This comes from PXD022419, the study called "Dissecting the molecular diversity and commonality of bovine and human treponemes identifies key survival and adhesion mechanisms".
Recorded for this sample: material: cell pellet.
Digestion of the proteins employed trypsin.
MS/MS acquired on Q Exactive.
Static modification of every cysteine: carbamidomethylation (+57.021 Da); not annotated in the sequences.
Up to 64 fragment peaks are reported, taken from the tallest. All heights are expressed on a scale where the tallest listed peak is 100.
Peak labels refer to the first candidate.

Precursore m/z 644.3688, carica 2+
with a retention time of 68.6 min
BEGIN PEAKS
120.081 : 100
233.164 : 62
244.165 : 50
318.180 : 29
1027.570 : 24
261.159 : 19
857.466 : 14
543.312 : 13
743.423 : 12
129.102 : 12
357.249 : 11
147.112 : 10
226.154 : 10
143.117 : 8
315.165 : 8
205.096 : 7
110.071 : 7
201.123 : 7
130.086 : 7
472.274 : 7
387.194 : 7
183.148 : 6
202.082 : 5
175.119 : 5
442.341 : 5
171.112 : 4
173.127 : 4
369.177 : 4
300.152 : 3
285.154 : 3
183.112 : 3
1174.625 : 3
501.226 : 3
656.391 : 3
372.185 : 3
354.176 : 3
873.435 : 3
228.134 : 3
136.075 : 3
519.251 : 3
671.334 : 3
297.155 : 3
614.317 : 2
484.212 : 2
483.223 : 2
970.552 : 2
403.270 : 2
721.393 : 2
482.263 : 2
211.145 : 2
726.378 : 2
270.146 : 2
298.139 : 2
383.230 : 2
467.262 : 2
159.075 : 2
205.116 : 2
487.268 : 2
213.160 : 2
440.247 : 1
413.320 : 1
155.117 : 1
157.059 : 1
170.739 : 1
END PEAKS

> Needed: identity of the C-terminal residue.
Lysine, i.e. K.

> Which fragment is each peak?
120.081	imm. F
233.164	a2
244.165	y2
318.180	b3
1027.570	y10
261.159	b2
857.466	y8
543.312	y5
743.423	y7
129.102	y1-H2O
357.249	y3
147.112	y1
226.154	y2-H2O
143.117	internal GL-CO
315.165	internal LNS
205.096	internal FG
201.123	internal SI
130.086	y1-NH3
472.274	y4
183.148	internal LP-CO
202.082	internal NS
171.112	internal GL
173.127	internal SI-CO
300.152	internal IAD
285.154	internal GLN
183.112	internal SI-H2O
656.391	y6
372.185	internal GLNS
228.134	internal LN
297.155	internal LNS-H2O
970.552	y9
211.145	internal LP

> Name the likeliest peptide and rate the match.
IFGLNSIADLPK
How sure: very high, 99%

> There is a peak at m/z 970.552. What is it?
For m/z 970.552, the assignment is y9: the last 9 residues (LNSIADLPK), charge 1+.

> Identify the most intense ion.
The peak at m/z 120.081 is imm. F: the immonium ion of phenylalanine.